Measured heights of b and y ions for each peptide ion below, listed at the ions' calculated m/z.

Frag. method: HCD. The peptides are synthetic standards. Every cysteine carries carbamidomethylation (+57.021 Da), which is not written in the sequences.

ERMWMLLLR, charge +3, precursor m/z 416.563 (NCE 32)
peak 175.119 49 <y1>; peak 201.147 2 <y3²⁺>; peak 257.689 1 <y4²⁺>; peak 286.151 28 <b2>
peak 288.203 48 <y2>; peak 367.659 1 <b5²⁺>; peak 401.287 97 <y3>; peak 417.191 22 <b3>
peak 514.371 100 <y4>; peak 559.820 2 <y8²⁺>; peak 603.271 45 <b4>; peak 645.412 17 <y5>
peak 734.311 38 <b5>; peak 831.491 2 <y6>; peak 847.395 6 <b6>

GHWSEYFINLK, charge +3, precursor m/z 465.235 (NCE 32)
peak 147.113 64 <y1>; peak 195.088 60 <b2>; peak 244.166 20 <y4²⁺>; peak 260.197 72 <y2>
peak 374.240 68 <y3>; peak 381.167 31 <b3>; peak 468.199 28 <b4>; peak 487.324 100 <y4>
peak 597.242 40 <b5>; peak 634.392 82 <y5>; peak 760.305 24 <b6>; peak 797.456 17 <y6>

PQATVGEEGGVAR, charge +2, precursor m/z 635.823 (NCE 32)
peak 175.119 11 <y1>; peak 226.119 85 <b2>; peak 297.156 44 <b3>; peak 398.203 15 <b4>
peak 459.267 9 <y5>; peak 588.310 15 <y6>; peak 717.353 10 <y7>; peak 774.374 91 <y8>
peak 873.442 41 <y9>; peak 974.490 38 <y10>; peak 1045.527 100 <y11>; peak 1173.586 12 <y12>

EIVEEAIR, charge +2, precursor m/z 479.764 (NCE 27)
peak 175.119 20 <y1>; peak 243.134 26 <b2>; peak 288.203 9 <y2>; peak 358.701 8 <y6²⁺>
peak 359.240 10 <y3>; peak 471.245 8 <b4>; peak 488.283 22 <y4>; peak 617.325 40 <y5>
peak 716.394 100 <y6>; peak 829.478 3 <y7>

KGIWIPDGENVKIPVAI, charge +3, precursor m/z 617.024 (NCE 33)
peak 132.102 100 <y1>; peak 186.124 4 <b2>; peak 203.139 78 <y2>; peak 299.208 18 <b3>
peak 399.260 16 <y4>; peak 485.287 24 <b4>; peak 512.344 2 <y5>; peak 555.783 5 <b10²⁺>
peak 598.371 100 <b5>; peak 605.317 5 <b11²⁺>; peak 640.439 9 <y6>; peak 669.364 5 <b12²⁺>
peak 682.893 1 <y13²⁺>; peak 695.424 3 <b6>; peak 725.906 51 <b13²⁺>; peak 739.508 2 <y7>
peak 774.433 8 <b14²⁺>; peak 810.451 16 <b7>; peak 823.967 11 <b15²⁺>; peak 859.485 5 <b16²⁺>
peak 867.472 5 <b8>; peak 996.515 11 <b9>; peak 1110.558 13 <b10>; peak 1209.626 25 <b11>
peak 1337.721 3 <b12>; peak 1450.805 1 <b13>

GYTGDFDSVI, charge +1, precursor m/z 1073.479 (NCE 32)
peak 221.092 88 <b2>; peak 322.140 98 <b3>; peak 494.188 100 <b5>; peak 641.257 76 <b6>
peak 756.284 28 <b7>; peak 843.316 48 <b8>; peak 942.384 25 <b9>